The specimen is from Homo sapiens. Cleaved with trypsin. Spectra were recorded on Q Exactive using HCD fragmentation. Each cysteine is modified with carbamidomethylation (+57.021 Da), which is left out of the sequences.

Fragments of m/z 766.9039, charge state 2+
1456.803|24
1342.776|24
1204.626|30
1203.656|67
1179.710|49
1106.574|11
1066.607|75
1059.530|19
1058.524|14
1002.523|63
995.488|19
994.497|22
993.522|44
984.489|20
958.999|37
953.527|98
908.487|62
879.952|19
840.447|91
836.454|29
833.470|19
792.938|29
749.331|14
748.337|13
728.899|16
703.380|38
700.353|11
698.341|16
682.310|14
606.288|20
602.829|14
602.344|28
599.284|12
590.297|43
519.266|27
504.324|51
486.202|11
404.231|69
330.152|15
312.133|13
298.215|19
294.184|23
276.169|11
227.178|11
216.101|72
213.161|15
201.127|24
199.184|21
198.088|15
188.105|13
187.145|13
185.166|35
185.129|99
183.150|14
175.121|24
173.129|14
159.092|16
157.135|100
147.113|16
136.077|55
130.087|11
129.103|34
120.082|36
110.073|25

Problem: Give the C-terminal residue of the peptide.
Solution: Lysine (K)

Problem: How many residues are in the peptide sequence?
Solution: 13 residues long.

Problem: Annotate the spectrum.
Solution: y1 +K (147.11) | y2 +F (294.18) | y4 +PI (504.32) | y7 +DLT (833.47) | y8 +C (993.52) | y9 +L (1106.57) | y10 +P (1203.66) | b2 +NT (216.10) | y1-H2O (129.10) | y1-NH3 (130.09) | b2-H2O (198.09) | b3-H2O (312.13) | b6-H2O (682.31) | a2 (188.11) | imm F (120.08)

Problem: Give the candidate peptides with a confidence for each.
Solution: NTNPLCDLTPIFK
Confidence in the match: 0.99

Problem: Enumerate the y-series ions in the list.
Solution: y1, y2, y4, y7, y8, y9 and y10.

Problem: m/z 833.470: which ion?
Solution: The ion y7 accounts for m/z 833.470: the last 7 residues (DLTPIFK), charge 1+.

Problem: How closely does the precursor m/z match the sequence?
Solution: The deviation from the calculated m/z of 766.8925 is +14.9 ppm.

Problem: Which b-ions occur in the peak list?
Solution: b2.